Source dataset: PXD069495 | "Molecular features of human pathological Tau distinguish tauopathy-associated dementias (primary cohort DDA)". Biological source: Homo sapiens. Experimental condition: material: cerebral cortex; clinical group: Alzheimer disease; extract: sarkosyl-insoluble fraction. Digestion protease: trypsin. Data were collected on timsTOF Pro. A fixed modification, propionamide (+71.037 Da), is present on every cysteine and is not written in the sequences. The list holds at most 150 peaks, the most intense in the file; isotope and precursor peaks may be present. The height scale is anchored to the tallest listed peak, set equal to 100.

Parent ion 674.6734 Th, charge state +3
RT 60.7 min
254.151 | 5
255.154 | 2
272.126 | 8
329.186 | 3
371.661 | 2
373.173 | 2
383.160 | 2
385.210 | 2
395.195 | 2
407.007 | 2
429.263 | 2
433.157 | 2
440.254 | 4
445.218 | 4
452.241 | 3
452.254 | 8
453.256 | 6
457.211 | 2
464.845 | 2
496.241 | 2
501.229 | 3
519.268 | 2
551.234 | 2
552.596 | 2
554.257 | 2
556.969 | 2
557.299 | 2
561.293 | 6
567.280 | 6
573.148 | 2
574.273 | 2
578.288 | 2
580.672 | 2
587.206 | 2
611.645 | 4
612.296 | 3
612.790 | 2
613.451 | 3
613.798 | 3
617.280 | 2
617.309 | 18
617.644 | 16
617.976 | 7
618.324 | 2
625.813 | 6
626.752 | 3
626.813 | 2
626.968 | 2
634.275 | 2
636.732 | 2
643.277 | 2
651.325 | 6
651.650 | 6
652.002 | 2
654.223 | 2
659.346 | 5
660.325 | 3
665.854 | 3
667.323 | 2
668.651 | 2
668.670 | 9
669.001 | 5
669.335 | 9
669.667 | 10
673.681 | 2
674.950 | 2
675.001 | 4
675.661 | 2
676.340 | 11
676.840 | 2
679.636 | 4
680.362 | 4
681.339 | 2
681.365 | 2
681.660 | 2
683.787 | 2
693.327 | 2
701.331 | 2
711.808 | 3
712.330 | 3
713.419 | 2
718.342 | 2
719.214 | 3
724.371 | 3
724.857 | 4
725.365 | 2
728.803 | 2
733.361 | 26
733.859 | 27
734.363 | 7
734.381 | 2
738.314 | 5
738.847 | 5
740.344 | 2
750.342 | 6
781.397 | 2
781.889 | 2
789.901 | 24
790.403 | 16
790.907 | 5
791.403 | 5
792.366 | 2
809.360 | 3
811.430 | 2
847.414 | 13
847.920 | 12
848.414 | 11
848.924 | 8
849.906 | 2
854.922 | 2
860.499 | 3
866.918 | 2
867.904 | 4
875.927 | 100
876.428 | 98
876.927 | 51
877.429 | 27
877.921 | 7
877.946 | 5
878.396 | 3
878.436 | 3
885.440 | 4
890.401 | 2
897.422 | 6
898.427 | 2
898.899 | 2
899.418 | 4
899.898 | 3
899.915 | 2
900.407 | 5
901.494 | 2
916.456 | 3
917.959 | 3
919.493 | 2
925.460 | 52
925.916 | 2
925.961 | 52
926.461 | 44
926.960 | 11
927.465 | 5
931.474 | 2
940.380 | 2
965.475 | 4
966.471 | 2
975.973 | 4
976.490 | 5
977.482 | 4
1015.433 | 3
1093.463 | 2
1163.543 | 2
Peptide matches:
1. ATVGDINTERPGMLDFTGK | 99%
Chemical formula: C86H140N24O30S
Calculated mass: 2020.9888 Da
Share of listed intensity explained: 71%
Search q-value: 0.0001
Protein match: Acyl-CoA-binding protein (DBI, P07108)
Protein positions: 35-53
Protein's organism: Homo sapiens
Peptide ends: one end was not made by the enzyme
Annotation:
y4	452.254
y5	567.280
y6	680.362
y9	965.475
y10++	561.293
y11++	625.813
y12++	676.340
y13++	733.361
y14++	789.901
y15++	847.414
y16++	875.927
y17++	925.460
y17+++	617.309
b4	329.186
y14-NH3++	781.397
y16-H2O++	866.918
y17-H2O++	916.456
b3-H2O	254.151
precursor-H2O+++	668.670
internal VGD	272.126
internal TVGD	373.173
internal VGDI	385.210
y17+++ iso1	617.644
y17+++ iso2	617.976
precursor-H2O+++ iso1	669.001
precursor-H2O+++ iso2	669.335
precursor-H2O+++ iso3	669.667
y12++ iso1	676.840
y6 iso1	681.365
y13++ iso1	733.859
y13++ iso2	734.363
y14++ iso1	790.403
y14++ iso2	790.907
y14++ iso3	791.403
y15++ iso1	847.920
y15++ iso2	848.414
y16++ iso1	876.428
y16++ iso2	876.927
y16++ iso3	877.429
y17++ iso1	925.961
y17++ iso2	926.461
y17++ iso3	926.960
y9 iso1	966.471